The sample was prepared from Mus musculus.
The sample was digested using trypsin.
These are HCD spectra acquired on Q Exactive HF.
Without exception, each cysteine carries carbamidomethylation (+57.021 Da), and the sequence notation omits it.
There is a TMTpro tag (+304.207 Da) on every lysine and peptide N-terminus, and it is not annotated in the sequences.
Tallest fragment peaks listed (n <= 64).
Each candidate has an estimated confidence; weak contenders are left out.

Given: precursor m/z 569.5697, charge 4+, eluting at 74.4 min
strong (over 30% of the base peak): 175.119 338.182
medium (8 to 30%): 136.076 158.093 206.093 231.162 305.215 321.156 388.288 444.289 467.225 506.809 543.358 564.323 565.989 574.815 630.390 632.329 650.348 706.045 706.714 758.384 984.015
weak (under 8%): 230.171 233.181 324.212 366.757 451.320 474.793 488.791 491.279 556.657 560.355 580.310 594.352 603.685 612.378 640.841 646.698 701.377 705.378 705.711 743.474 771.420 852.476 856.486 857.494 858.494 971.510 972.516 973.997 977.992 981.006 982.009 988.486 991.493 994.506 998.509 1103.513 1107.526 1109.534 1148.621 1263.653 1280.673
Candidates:
1. RVSISEGDDKIEYR: 0.99
Modified residues: only the fixed ones
Elemental formula: C86[13C]14H165N23[15N]4O32
Calculated monoisotopic mass: 2274.2465 Da
Precursor mass error: +1.4 ppm
From protein: rRNA 2'-O-methyltransferase fibrillarin (Fbl, P35550)
Residues: 128-141
Protein's organism: Mus musculus
Measured neutral mass: 2274.250 Da
Fragment matches: 175.119: y1 | 338.182: y2 | 467.225: y3 | 580.310: y4 | 506.809: y5++ | 564.323: y6++ | 650.348: y8++ | 758.384: y10++ | 231.162: b1++ | 324.212: b3++ | 488.791: b6++ | 1148.621: b8 | 574.815: b8++ | 1263.653: b9 | 632.329: b9++ | 565.989: b10+++ | 603.685: b11+++ | 646.698: b12+++ | 158.093: y1-NH3 | 321.156: y2-NH3 | 543.358: b2-NH3 | 630.390: b3-NH3 | 743.474: b4-NH3 | 136.076: immonium Y | 305.215: cleaved tag